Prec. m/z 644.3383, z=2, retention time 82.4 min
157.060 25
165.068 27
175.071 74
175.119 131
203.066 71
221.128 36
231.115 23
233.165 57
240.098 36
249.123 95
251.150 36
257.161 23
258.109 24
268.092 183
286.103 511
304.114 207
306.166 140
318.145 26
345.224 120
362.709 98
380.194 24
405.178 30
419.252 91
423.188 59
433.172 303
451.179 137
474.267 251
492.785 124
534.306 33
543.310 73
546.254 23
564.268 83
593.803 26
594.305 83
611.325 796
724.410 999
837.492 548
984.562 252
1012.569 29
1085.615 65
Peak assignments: a2 = 175.071, y1 = 175.119, b2 = 203.066, internal-TF-CO = 221.128, internal-TF-H2O = 231.115, internal-TF = 249.123, internal-IH = 251.150, y2-NH3 = 257.161, b3-H2O = 286.103, b3 = 304.114, y5^2+ = 306.166, y3 = 345.224, y6^2+ = 362.709, internal-IHE = 380.194, y7^2+ = 419.252, a4 = 423.188, b4-H2O = 433.172, b4 = 451.179, y4 = 474.267, y8^2+ = 492.785, y9-H2O^2+ = 534.306, y9^2+ = 543.310, b5-H2O = 546.254, b5 = 564.268, y5-NH3 = 594.305, y5 = 611.325, y6 = 724.410, y7 = 837.492, y8 = 984.562, y9 = 1085.615
Proposed peptide: DSTFIIHEAVR (99%)
Molecular formula: C57H90N16O18; Error: +0.1 ppm; Backbone bonds with an ion: 8 of 10; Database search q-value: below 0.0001; Source protein: Large ribosomal subunit protein uL13 (rplM, Q6MQH5); Location: 96-106; Protein's organism: Bdellovibrio bacteriovorus

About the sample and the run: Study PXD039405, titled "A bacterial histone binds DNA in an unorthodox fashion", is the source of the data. Recorded for this sample: organism: Bdellovibrio bacteriovorus; material: cells; extract: whole cell extract; method: Q Exactive, HCD, 120 min gradient. Proteins were digested with trypsin. Frag. method: HCD.